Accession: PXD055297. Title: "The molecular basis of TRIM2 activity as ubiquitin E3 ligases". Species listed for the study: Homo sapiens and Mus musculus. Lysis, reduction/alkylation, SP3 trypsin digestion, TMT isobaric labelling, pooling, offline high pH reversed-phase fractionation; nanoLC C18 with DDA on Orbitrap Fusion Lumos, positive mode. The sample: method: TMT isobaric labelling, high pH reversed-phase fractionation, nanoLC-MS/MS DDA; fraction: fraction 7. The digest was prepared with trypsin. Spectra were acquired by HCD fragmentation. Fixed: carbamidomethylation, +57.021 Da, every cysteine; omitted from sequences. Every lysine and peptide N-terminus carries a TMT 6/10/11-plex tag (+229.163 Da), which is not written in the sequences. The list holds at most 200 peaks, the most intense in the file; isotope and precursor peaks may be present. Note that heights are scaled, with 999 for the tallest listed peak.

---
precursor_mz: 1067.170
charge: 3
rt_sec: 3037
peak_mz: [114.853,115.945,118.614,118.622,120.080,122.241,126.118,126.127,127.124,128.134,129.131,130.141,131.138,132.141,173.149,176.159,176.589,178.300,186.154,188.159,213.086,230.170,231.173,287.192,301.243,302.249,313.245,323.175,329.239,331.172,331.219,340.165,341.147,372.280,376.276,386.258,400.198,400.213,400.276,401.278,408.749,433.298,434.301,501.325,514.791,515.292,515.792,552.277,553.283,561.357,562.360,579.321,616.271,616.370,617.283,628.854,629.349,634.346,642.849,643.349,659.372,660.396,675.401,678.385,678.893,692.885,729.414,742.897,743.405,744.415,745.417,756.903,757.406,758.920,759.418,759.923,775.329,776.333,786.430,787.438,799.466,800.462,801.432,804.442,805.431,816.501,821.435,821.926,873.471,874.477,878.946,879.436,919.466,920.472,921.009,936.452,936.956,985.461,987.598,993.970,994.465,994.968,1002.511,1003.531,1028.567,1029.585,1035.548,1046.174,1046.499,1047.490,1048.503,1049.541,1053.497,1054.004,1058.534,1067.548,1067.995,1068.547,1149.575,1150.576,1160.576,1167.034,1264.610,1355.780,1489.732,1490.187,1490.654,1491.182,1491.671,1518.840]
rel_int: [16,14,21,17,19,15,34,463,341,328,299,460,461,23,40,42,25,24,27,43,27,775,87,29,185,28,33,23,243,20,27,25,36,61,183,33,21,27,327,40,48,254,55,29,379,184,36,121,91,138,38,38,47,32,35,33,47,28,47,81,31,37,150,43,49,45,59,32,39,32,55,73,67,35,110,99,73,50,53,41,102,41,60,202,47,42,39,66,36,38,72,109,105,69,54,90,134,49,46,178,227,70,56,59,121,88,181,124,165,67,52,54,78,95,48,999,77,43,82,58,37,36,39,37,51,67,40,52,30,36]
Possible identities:
#1 VAPYRPDQQVEEDDDFM(+15.99)DENQGK 99%
Modifications: oxidation on M17; Chemical formula: C130[13C]8H209N33[15N]2O50S; Theoretical neutral mass: 3198.4817 Da; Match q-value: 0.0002; Measured neutral mass: 3198.488 Da; Order taken from the database: P3-Y4, P6-D7, V10-E11, F16-M17
Annotated peaks: 120.08 immonium F, 126.12 reporter ion, 126.13 reporter ion, 127.12 reporter ion, 128.13 reporter ion, 129.13 reporter ion, 130.14 reporter ion, 131.14 reporter ion, 132.14 reporter ion isotope, 213.09 int. PD, 230.17 intact tag, 231.17 intact tag isotope, 301.24 a1, 302.25 a1 isotope, 329.24 b1, 341.15 int. PDQ, 372.28 a2, 376.28 y1, 400.28 b2, 401.28 b2 isotope, 408.75 b5++, 433.30 y2, 434.30 y2 isotope, 514.79 b7++, 515.29 b7++ isotope, 515.79 b7++ 2nd isotope, 561.36 y3, 562.36 y3 isotope, 642.85 b9++, 660.40 b4, 675.40 y4, 756.90 b11++, 757.41 b11++ isotope, 786.43 y5-H2O, 787.44 y5-H2O isotope, 799.47 b5-NH3, 804.44 y5, 816.50 b5, 821.44 b12++, 878.95 b13++, 919.47 y6, 920.47 y6 isotope, 936.45 b14++, 936.96 b14++ isotope, 985.46 b15-NH3++, 993.97 b15++, 994.47 b15++ isotope, 994.97 b15++ 2nd isotope, 1002.51 y7-CH4SO, 1028.57 b7, 1149.58 y8-CH4SO, 1150.58 y8-CH4SO isotope, 1264.61 y9-CH4SO